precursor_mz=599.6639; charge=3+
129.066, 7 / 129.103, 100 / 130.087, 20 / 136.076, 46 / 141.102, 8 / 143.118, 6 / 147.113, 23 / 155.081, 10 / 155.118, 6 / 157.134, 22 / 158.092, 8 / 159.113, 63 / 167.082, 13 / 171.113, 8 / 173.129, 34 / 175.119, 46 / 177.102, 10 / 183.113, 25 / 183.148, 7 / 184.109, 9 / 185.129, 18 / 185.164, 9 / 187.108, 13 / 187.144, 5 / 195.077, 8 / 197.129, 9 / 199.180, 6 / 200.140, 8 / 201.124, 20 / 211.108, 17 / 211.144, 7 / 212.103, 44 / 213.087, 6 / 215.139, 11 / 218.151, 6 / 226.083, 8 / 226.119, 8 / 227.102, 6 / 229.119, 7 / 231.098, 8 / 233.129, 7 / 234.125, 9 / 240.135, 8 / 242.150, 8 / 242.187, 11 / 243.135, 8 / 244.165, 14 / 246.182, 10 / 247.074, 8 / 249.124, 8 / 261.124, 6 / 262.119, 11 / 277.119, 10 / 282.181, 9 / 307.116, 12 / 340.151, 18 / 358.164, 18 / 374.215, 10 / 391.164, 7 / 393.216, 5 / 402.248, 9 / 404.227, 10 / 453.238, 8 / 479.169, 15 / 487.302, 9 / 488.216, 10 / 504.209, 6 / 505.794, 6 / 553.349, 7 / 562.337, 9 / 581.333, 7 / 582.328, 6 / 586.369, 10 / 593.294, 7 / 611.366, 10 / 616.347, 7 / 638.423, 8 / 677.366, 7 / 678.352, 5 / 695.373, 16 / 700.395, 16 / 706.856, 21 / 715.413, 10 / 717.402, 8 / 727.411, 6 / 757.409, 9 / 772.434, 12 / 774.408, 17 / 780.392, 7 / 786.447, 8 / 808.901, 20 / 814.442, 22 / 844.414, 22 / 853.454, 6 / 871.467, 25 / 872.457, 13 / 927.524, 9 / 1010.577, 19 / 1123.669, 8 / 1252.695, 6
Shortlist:
1. SVPNFEIGDTVRVHVK - 99%
Formula: C80H129N23O24
Calculated mass: 1795.9581 Da
Precursor mass error: +6.6 ppm
Explained intensity: 24%
Backbone bonds with an ion: 9 of 15
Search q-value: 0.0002
Source protein: Large ribosomal subunit protein bL19 (rplS, A0A0K2GG95)
Residues: 15-30
Measured neutral mass: 1795.970 Da
Residues whose order the peaks leave open: S1-V2, D9-H14
What each peak is: y1-H2O = 129.103; y1-NH3 = 130.087; y1 = 147.113; a2 = 159.113; b2 = 187.108; y2 = 246.182; y9^2 = 505.794; y10^2 = 562.337; y12^2 = 700.395; y13^2 = 757.409; b8 = 844.414; y9 = 1010.577; y10 = 1123.669; y11 = 1252.695

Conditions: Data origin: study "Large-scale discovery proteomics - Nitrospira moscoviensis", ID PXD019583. The specimen is from Nitrospira moscoviensis. Recorded for this sample: strain: M-1; genome: NZ_CP011801.1; material: cells; medium: NOB mineral salts medium with nitrite; setting: membrane bioreactor, steady state; extract: membrane protein fraction (DDM solubilised). The digest was prepared with trypsin. What were the spectra measured on? Q Exactive.